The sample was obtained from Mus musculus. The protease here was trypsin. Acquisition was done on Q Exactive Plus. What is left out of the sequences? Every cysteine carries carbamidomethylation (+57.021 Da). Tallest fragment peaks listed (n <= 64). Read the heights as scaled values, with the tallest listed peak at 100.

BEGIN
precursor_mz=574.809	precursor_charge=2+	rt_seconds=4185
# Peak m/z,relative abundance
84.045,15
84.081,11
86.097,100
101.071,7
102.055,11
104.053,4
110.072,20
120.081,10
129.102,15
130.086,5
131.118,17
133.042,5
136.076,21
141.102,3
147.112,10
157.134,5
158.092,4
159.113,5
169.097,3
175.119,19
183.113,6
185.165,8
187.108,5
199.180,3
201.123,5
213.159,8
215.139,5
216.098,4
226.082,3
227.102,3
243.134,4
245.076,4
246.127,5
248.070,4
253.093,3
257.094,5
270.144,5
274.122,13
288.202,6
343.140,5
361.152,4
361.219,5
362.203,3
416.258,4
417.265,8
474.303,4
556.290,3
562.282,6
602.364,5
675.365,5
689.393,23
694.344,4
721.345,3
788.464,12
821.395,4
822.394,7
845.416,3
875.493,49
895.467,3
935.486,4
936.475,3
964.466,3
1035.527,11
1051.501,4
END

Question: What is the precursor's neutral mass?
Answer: It comes to 1147.603 Da, via (m/z − 1.00728) × 2.

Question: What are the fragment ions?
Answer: y1 = 175.119, y3 = 361.219, y4 = 474.303, y5 = 602.364, y6 = 689.393, y7 = 788.464, y8 = 875.493, y9 = 1035.527, b2 = 274.122, b3 = 361.152, y1-NH3 = 158.092, b3-H2O = 343.140, a2 = 246.127, int SV-CO = 159.113, int SV-H2O = 169.097, int LS-H2O = 183.113, int SV = 187.108, int LS = 201.123, int SQ = 216.098, int CS = 248.070, imm(Q-NH3) = 84.045, imm(L/I) = 86.097, imm(Q) = 101.071, imm(C(cam)) = 133.042

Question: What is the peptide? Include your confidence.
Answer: ICSVSQLSVR
Confidence in the match: near certain